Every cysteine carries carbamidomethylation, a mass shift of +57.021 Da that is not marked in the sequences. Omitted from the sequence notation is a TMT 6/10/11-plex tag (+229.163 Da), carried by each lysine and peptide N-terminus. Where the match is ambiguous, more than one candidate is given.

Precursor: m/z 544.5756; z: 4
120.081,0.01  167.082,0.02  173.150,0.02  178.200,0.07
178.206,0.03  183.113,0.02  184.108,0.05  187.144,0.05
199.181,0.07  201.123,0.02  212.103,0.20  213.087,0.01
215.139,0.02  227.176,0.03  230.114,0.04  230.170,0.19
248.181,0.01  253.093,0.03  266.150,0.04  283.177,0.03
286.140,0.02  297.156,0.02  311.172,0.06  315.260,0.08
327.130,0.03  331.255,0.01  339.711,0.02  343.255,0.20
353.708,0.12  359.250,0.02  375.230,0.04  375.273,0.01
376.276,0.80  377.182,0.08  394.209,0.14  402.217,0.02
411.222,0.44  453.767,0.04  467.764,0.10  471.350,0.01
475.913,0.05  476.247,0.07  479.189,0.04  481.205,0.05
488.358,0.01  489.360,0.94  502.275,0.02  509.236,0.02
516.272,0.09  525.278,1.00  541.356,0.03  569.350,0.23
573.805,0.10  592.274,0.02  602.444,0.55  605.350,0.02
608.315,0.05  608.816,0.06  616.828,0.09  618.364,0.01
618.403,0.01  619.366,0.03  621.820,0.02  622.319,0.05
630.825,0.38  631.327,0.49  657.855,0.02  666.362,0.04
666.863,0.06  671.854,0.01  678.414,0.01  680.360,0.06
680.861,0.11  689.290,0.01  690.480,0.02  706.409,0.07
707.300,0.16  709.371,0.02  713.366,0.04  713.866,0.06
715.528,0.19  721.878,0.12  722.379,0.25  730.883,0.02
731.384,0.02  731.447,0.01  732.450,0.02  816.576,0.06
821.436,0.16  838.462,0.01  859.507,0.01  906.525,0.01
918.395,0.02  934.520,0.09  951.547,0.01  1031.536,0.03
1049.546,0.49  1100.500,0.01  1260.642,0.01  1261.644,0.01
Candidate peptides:
1. IPEHDLDPNVTIILK | 99%
Modified residues: only the fixed ones | Molecular formula: C94[13C]8H169N21[15N]2O28 | Calculated mass: 2174.2717 Da | Mass error: +0.8 ppm | Bonds covered: 13 of 14 | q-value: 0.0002 | Protein: Ribosome-binding protein 1 (Rrbp1, Q99PL5) | Neutral mass: 2174.273 Da | Order not fixed by the main ion series: P2-E3
Fragment ions: 183.11 is internal-VT-H2O, 184.11 is internal-PN-CO, 187.14 is internal-TI-CO, 199.18 is internal-II-CO, 201.12 is internal-VT, 212.10 is internal-PN, 213.09 is internal-DP, 215.14 is internal-TI, 227.18 is internal-II, 230.17 is tag ion, 253.09 is internal-HD, 311.17 is internal-PNV, 315.26 is a1, 327.13 is internal-DPN, 343.26 is b1, 353.71 is b4²⁺, 359.25 is y1-NH3, 376.28 is y1, 402.22 is b5-H2O²⁺, 411.22 is b5²⁺, 467.76 is b6²⁺, 471.35 is y2-H2O, 479.19 is internal-PEHD, 481.21 is internal-HDLD, 489.36 is y2, 516.27 is b7-H2O²⁺, 525.28 is b7²⁺, 541.36 is a3, 569.35 is b3, 573.81 is b8²⁺, 592.27 is internal-PEHDL, 602.44 is y3, 621.82 is b9-H2O²⁺, 630.83 is b9²⁺, 631.33 is b9²⁺ iso1, 678.41 is a4, 680.36 is b10²⁺, 706.41 is b4, 707.30 is internal-PEHDLD, 715.53 is y4, 721.88 is b11-H2O²⁺, 730.88 is b11²⁺, 731.38 is b11²⁺ iso1, 816.58 is y5, 821.44 is b5, 906.53 is a6, 934.52 is b6, 1031.54 is b7-H2O, 1049.55 is b7, 1260.64 is b9, 1261.64 is b9 iso1

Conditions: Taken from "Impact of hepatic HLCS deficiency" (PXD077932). The sample is from Mus musculus. Conditions of this sample: run type: fraction series; material: liver; genotype: Hlcs floxed; time: 24 h fasted; tmt mix: eGFP-injected control and iCre-injected Hlcs liver knockout; fraction: 5. Proteolysis was carried out with trypsin. The instrument was Orbitrap Fusion Lumos, and the fragmentation method was HCD.